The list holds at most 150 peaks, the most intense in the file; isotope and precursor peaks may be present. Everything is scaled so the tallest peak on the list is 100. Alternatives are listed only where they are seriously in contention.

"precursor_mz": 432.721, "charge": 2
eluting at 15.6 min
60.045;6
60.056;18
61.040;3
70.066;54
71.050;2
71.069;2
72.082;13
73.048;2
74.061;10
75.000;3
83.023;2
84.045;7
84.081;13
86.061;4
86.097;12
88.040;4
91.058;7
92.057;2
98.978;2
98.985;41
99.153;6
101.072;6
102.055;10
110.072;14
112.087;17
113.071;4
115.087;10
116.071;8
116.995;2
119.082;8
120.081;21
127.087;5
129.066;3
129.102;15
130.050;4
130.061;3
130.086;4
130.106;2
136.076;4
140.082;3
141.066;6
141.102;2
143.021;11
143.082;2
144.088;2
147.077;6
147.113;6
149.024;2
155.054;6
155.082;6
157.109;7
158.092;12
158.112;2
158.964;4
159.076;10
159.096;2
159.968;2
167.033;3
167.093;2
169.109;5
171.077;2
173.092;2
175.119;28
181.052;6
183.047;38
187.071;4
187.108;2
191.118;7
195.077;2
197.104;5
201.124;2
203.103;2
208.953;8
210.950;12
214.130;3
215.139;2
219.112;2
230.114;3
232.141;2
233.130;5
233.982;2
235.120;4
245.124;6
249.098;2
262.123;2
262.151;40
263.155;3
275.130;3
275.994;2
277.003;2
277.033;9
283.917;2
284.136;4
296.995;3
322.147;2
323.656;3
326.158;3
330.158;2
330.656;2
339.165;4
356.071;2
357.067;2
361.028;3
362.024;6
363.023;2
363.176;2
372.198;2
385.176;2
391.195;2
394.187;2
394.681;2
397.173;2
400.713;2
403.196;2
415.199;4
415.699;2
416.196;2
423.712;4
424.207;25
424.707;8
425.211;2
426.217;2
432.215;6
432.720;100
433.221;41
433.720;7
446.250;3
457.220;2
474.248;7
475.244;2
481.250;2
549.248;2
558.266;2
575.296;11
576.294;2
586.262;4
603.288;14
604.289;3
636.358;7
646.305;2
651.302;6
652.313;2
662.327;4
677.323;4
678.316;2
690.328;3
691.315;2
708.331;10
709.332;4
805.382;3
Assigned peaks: y1 175.119; y2 262.151; y3 391.195; y5^2+ 326.158; y6 708.331; b2 214.130; b4 474.248; b5 603.288; y1-H2O 157.109; y1-NH3 158.092; y2-NH3 245.124; b2-NH3 197.104; b4-NH3 457.220; b5-NH3 586.262; a4 446.250; a5 575.296; parent-H2O^2+ 423.712; parent-NH3^2+ 424.207; parent^2+ 432.720; S immonium 60.045; P immonium 70.066; E-H2O immonium 84.045; E immonium 102.055; R-NH3 immonium 112.087; Y immonium 136.076; P immonium M+1 71.069; y1-H2O M+1 158.112; y2 M+1 263.155; parent-NH3^2+ M+1 424.707; parent-NH3^2+ M+2 425.211; parent^2+ M+1 433.221; parent^2+ M+2 433.720; a5 M+1 576.294; b5 M+1 604.289; y6 M+1 709.332
What it could be:
1) RGPYESR [confident]
Mods: none | Calculated mass: 863.4250 Da | Backbone bonds with an ion: 5 of 6 | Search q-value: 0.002 | Specificity: one end was not made by the enzyme | Residues whose order the peaks leave open: P3-Y4

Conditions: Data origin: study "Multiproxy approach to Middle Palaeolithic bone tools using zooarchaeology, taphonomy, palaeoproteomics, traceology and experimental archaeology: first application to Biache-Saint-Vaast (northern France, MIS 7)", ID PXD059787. Enzyme: trypsin. The data were collected using HCD fragmentation.